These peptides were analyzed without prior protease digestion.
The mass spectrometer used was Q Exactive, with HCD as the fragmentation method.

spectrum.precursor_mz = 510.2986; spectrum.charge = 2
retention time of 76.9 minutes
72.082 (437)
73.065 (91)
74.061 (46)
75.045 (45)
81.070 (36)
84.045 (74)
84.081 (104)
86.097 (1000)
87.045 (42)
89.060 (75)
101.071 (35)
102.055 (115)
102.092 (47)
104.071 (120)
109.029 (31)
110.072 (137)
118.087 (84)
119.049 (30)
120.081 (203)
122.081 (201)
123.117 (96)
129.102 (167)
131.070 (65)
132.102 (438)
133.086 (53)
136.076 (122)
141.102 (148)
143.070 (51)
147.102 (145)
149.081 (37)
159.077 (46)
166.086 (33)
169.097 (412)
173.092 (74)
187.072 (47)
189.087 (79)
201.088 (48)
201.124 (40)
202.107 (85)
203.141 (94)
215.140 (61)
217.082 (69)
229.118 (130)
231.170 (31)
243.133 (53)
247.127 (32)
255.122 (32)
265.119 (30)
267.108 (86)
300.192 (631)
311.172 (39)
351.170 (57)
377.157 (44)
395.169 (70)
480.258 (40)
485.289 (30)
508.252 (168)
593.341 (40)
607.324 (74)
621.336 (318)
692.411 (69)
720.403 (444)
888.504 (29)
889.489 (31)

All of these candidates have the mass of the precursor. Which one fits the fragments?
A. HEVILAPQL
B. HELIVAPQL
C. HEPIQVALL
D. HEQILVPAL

Final answer: D, HEQILVPAL. Number of matched b and y ions: 3 for A, 3 for B, 3 for C and 9 for D.

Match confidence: almost certain, 99%
Annotation: imm. V = 72.082, imm. E-H2O = 84.045, imm. L/I = 86.097, imm. Q = 101.071, imm. E = 102.055, imm. H = 110.072, y1 = 132.102, int(PA-CO) = 141.102, int(PA) = 169.097, y2 = 203.141, b2 = 267.108, y3 = 300.192, b5++ = 311.172, b3-H2O = 377.157, b3 = 395.169, a4 = 480.258, b4 = 508.252, a5 = 593.341, b5 = 621.336, a6 = 692.411, b6 = 720.403